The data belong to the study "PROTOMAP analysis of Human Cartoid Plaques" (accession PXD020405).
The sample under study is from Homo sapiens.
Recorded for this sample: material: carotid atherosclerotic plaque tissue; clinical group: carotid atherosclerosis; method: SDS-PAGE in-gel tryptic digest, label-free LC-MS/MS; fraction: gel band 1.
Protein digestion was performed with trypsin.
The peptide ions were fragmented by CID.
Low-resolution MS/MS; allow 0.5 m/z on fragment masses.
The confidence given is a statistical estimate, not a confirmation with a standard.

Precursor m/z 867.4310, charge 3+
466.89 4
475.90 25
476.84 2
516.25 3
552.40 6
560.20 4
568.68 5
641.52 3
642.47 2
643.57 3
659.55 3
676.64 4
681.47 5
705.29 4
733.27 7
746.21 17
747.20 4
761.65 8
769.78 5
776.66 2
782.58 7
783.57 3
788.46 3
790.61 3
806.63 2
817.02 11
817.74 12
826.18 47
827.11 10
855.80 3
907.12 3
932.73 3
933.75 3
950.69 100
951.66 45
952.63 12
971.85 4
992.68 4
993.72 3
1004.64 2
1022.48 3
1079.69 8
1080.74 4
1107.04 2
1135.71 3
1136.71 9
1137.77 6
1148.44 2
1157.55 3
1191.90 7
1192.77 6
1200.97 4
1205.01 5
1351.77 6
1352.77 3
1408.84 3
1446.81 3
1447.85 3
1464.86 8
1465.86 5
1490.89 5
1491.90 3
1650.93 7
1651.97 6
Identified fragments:
y4	552.40
y5	681.47
y6	782.58
y8	950.69
y8(2+)	475.90
y9	1136.71
y15(2+)	907.12
y16(2+)	971.85
b7	659.55
b8	788.46
b11	1135.71
b13	1351.77
b13(2+)	676.64
b14	1464.86
b15	1650.93
b15(2+)	826.18
b7-18	641.52
b10-18	1004.64
b14-18	1446.81
y6 iso1	783.57
y9 iso1	1137.77
b13 iso1	1352.77
b15 iso1	1651.97
Peptide call: TVSGNTVEYALTDLE[Carbamidomethyl]PATEYTLR (confidence 80%) or TVSGNTVEYALTD[Carbamidomethyl]LEPATEYTLR (confidence 10%)
Positional isomers that this scan does not fully resolve.
Protein: Tenascin (TNC, P24821)
Location: 1844-1866
Observed mass: 2599.271 Da